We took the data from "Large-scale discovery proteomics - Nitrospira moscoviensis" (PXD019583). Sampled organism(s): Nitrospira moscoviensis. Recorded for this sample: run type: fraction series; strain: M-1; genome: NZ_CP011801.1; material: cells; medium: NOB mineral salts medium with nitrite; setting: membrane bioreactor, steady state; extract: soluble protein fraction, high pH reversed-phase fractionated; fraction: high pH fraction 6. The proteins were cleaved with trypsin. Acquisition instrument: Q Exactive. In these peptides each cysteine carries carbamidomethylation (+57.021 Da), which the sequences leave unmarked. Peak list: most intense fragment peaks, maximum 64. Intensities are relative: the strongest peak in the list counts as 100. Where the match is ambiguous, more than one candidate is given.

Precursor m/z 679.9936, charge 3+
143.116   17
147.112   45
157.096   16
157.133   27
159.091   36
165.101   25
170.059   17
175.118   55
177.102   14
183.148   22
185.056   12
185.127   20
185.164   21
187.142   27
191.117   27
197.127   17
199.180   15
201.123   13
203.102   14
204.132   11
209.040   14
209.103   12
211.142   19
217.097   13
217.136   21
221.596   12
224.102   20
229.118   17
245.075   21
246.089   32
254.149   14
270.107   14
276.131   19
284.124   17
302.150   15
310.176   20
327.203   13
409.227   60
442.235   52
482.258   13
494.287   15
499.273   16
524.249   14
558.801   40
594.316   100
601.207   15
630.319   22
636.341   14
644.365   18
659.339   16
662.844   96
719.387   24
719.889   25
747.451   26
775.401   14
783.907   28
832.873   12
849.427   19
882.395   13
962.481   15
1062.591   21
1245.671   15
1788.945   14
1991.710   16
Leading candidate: [-17.0265]-QSASDELHAAIDAVMANRR
Confidence: probable
Modified residues: cyclisation to pyroglutamate on the N-terminus
Formula: C83H136N28O30S
Precursor error: -5.3 ppm
Explained intensity: 34%
Cleavages seen: 8 of 18
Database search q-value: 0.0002
Protein: Response regulator, LuxR family (NITMOv2_2539, A0A0K2GED7)
Species: Nitrospira moscoviensis
Precursor neutral mass: 2036.959 Da
Order taken from the database: Q1-A3, S4-D5, A10-D12, A13-R18
Explained peaks:
mz,ion
175.118,y1
409.227,y7 2+
558.801,y10 2+
594.316,y11 2+
662.844,y12 2+
719.387,y13 2+
783.907,y14 2+
270.107,b3
601.207,b6
499.273,y4-NH3
775.401,y14-NH3 2+
302.150,AVM internal
719.889,y13 2+ 13C